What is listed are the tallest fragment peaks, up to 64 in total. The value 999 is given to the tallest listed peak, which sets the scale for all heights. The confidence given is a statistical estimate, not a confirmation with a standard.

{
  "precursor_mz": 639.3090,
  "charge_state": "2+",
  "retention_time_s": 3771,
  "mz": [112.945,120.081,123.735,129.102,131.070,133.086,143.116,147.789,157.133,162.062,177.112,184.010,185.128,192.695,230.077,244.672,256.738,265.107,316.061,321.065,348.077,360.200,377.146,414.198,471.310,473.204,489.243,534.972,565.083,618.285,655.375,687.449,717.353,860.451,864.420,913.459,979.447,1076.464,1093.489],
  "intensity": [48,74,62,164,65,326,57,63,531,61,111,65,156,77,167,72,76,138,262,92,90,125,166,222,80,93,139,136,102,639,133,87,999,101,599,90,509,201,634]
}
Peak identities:
m/z 120.081: immonium F
m/z 157.133: a(2)
m/z 185.128: b(2)
m/z 230.077: int. ND
m/z 360.200: y(3)
m/z 377.146: int. NDF
m/z 414.198: b(4)
m/z 489.243: y(4)
m/z 618.285: y(5)
m/z 717.353: y(6)
m/z 864.420: y(7)
m/z 979.447: y(8)
m/z 1076.464: y(9)-NH3
m/z 1093.489: y(9)
Call: ALNDFVEENAR
Probability: 99%
Modifications: none
Monoisotopic mass: 1276.6048 Da
Bonds covered: 7 of 10
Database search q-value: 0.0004
Protein match: Immunoglobulin A1 protease (iga, Q97QP7)
Location: 1533-1543
Stretches of unproven order: A1-L2, N9-R11

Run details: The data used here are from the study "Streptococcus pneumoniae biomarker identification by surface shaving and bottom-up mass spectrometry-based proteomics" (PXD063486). Derived from Streptococcus pneumoniae. Experimental condition: strain: CCUG 17113; material: intact cells (surface-shaved peptides); medium: Columbia agar with 5% horse blood; time: 18 h (stationary phase); extract: trypsin surface shaving; method: Orbitrap Fusion Lumos, DDA. Digested with trypsin.